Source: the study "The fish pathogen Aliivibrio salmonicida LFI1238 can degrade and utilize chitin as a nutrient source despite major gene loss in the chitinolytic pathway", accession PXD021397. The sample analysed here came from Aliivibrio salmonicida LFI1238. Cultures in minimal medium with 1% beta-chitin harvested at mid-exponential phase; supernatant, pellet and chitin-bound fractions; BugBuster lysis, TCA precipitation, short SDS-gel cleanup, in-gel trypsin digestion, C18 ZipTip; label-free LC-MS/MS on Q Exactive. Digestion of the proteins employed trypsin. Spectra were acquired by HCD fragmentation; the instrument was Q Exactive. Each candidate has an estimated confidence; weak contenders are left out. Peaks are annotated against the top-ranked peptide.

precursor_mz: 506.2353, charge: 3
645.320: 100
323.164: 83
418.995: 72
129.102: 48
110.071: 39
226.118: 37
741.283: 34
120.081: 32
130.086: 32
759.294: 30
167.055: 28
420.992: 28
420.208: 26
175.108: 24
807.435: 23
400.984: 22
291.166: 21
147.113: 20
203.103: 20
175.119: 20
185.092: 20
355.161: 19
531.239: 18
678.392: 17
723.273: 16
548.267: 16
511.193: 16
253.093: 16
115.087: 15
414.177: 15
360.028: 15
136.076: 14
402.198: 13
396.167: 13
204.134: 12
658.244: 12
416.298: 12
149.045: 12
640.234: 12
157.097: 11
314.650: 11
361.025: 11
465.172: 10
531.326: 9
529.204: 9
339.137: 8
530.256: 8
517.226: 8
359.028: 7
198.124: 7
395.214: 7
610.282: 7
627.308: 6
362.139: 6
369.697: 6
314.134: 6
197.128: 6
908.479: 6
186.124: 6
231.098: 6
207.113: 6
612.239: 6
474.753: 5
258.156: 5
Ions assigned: 147.113 [y1 +K]; 204.134 [y2 +G]; 291.166 [y3 +S]; 420.208 [y4 +E]; 548.267 [y5 +Q]; 645.320 [y6 +P]; 323.164 [y6++]; 414.177 [b3 +EFH]; 529.204 [b4 +D]; 658.244 [b5 +E]; 759.294 [b6 +T]; 129.102 [y1-H2O]; 130.086 [y1-NH3]; 186.124 [y2-H2O]; 402.198 [y4-H2O]; 530.256 [y5-H2O]; 531.239 [y5-NH3]; 627.308 [y6-H2O]; 314.650 [y6-NH3++]; 396.167 [b3-H2O]; 511.193 [b4-H2O]; 640.234 [b5-H2O]; 741.283 [b6-H2O]; 198.124 [internal-PQ-CO]; 226.118 [internal-PQ]; 231.098 [internal-ET]; 253.093 [internal-HD]; 355.161 [internal-PQE]; 110.071 [Imm-H]; 120.081 [Imm-F]
Suggested sequence: EFHDETLPQESGK
Posterior probability: 99%
PTMs: none | Elemental formula: C65H97N17O25 | Calculated monoisotopic mass: 1515.6842 Da | Precursor error: -0.1 ppm | Backbone bonds with an ion: 10 of 12 | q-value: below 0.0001 | Source protein: Phosphomethylpyrimidine synthase (thiC, B6EGV1) | Protein positions: 561-573 | Taxon: Aliivibrio salmonicida | Order not fixed by the main ion series: E1-H3
Looks chimeric with: TTEFDIKR (2+, m/z 505.27): 175.119 [y1]; 203.103 [b2]; 416.298 [y3]; 531.326 [y4]; 678.392 [y5]; 807.435 [y6]; 908.479 [y7]